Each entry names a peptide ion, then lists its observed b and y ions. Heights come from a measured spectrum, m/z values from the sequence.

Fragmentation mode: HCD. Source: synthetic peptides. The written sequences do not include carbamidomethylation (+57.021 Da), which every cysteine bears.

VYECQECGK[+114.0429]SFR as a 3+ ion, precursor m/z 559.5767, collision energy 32
175.1190 20 "y1"
263.1390 34 "b2"
322.1874 19 "y2"
326.1823 3 "y4++"
354.6930 4 "y5++"
392.1816 6 "b3"
409.2194 81 "y3"
434.7083 10 "y6++"
499.2296 3 "y7++"
552.2123 2 "b4"
563.2589 3 "y8++"
634.7554 16 "b9++"
643.2742 47 "y9++"
651.3573 23 "y4"
680.2708 3 "b5"
707.7955 15 "y10++"
708.3787 84 "y5"
789.3272 19 "y11++"
868.4094 100 "y6"
997.4520 80 "y7"
1125.5106 45 "y8"
1268.5034 4 "b9"
1285.5413 16 "y9"

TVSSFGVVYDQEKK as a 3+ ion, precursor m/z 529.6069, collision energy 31
147.1128 11 "y1"
201.1234 56 "b2"
275.2078 18 "y2"
288.1554 3 "b3"
404.2504 5 "y3"
405.7032 5 "y6++"
455.2375 10 "y7++"
504.7717 4 "y8++"
532.3090 16 "y4"
533.2824 22 "y9++"
579.2773 4 "b6"
606.8166 38 "y10++"
647.3359 25 "y5"
650.3326 13 "y11++"
678.3457 2 "b7"
693.8486 100 "y12++"
743.3828 5 "y13++"
810.3992 77 "y6"
909.4677 87 "y7"
1008.5360 15 "y8"
1065.5575 41 "y9"
1212.6259 7 "y10"

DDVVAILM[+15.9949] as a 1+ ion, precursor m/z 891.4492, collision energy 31
166.0532 36 "y1"
231.0612 5 "b2"
279.1373 59 "y2"
330.1296 59 "b3"
392.2214 11 "y3"
429.1980 60 "b4"
463.2585 6 "y4"
500.2351 100 "b5"
613.3192 16 "b6"

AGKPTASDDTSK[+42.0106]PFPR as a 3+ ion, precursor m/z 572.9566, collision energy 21
257.1608 3 "b3"
258.6501 24 "y4++"
272.1717 6 "y2"
343.7029 8 "y5++"
364.6823 1 "b8++"
387.2189 7 "y6++"
419.2401 3 "y3"
422.1958 5 "b9++"
437.7427 5 "y7++"
455.2613 1 "b5"
472.7196 12 "b10++"
495.2562 1 "y8++"
516.2929 100 "y4"
526.2984 3 "b6"
601.2884 20 "b12++"
613.3304 2 "b7"
686.3984 11 "y5"
723.3490 2 "b14++"
728.3574 4 "b8"
730.8544 4 "y13++"
773.4304 14 "y6"
843.3843 6 "b9"
874.4781 3 "y7"
944.4319 7 "b10"
989.5051 1 "y8"
1031.4640 6 "b11"
1201.5696 9 "b12"

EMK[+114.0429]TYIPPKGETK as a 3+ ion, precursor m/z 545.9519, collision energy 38
147.1128 12 "y1"
248.1605 13 "y2"
330.1898 7 "y6++"
378.7162 30 "y7++"
434.2245 20 "y4"
489.2417 3 "b7++"
503.2282 6 "b3"
562.3195 12 "y5"
659.3723 59 "y6"
756.4250 100 "y7"
767.3392 4 "b5"
869.5091 3 "y8"

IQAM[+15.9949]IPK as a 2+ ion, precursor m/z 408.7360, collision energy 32
147.1128 8 "y1"
242.1499 15 "b2"
244.1656 100 "y2"
313.1870 4 "b3"
357.2496 12 "y3"
460.2224 11 "b4"
504.2850 9 "y4"
575.3221 47 "y5"
703.3807 26 "y6"

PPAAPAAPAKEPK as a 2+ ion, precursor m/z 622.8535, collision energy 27
147.1128 13 "y1"
195.1128 7 "b2"
244.1656 100 "y2"
266.1499 10 "b3"
337.1870 50 "b4"
373.2082 9 "y3"
490.2822 8 "y10++"
501.2744 20 "b11++"
549.8007 8 "b12++"
574.3271 66 "y12++"
576.3140 15 "b7"
669.3930 10 "y6"
744.4039 6 "b9"
872.4988 15 "b10"
908.5200 49 "y9"
979.5571 10 "y10"
1001.5414 61 "b11"
1050.5942 7 "y11"

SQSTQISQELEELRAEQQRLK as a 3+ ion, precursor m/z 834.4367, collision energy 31
147.1128 2 "y1"
216.0979 51 "b2"
303.1299 13 "b3"
404.1776 3 "b4"
532.2361 4 "b5"
571.3436 5 "y9++"
635.8649 5 "y10++"
645.3203 4 "b6"
672.4152 3 "y5"
700.3862 7 "y11++"
756.9283 11 "y12++"
821.4496 11 "y13++"
872.4948 1 "y7"
885.4789 16 "y14++"
928.9949 100 "y15++"
985.5369 57 "y16++"
1049.5662 31 "y17++"
1100.0901 27 "y18++"
1141.6801 1 "y9"
1143.6061 75 "y19++"

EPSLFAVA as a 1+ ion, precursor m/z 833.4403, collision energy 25
189.1234 5 "y2"
314.1347 5 "b3"
407.2289 8 "y4"
427.2187 20 "b4"
520.3130 2 "y5"
574.2871 41 "b5"
645.3243 88 "b6"
744.3926 100 "b7"

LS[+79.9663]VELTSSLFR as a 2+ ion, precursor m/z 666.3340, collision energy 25
175.1190 9 "y1"
281.0897 15 "b2"
322.1874 12 "y2"
435.2714 7 "y3"
476.7585 3 "y8++"
509.2007 14 "b4"
522.3035 19 "y4"
526.2928 4 "y9++"
609.3355 60 "y5"
622.2848 5 "b5"
710.3832 100 "y6"
823.4672 63 "y7"
952.5098 61 "y8"
1051.5782 16 "y9"
1218.5765 4 "y10"